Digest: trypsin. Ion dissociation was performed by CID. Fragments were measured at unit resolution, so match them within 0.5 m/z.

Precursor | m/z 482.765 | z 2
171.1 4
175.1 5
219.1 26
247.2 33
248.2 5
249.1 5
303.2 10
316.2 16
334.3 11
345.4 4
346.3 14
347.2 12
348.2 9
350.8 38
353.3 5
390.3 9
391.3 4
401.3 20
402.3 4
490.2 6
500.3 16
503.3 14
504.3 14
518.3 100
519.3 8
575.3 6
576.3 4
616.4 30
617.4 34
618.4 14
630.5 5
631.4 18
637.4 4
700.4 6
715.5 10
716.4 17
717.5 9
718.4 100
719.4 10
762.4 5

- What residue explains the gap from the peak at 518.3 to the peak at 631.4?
  A difference of 113.1 is observed; it matches leucine or isoleucine (L/I), residue mass 113.1.

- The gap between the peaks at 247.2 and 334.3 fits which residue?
  With a residue mass of 87.0, serine (S) matches the gap of 87.1.

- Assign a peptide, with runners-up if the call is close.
  VFSIAGSGAR - 0.99

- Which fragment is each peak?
  518.3 [y6], 718.4 [y8], 350.8 [y8-H2O^2+], 247.2 [b2], 219.1 [a2], 631.4 [y7], 500.3 [b5-H2O or y6-H2O], 316.2 [b3-H2O], 334.3 [b3], 303.2 [y3], 390.3 [y4], 519.3 [y6 iso1], 575.3 [b6], 700.4 [y8-H2O], 762.4 [a9], 175.1 [y1]

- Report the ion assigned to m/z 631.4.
  The peak at m/z 631.4 is y7: the last 7 residues (IAGSGAR), charge 1+.

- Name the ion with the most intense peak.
  The peak at m/z 518.3 is y6: the last 6 residues (AGSGAR), charge 1+.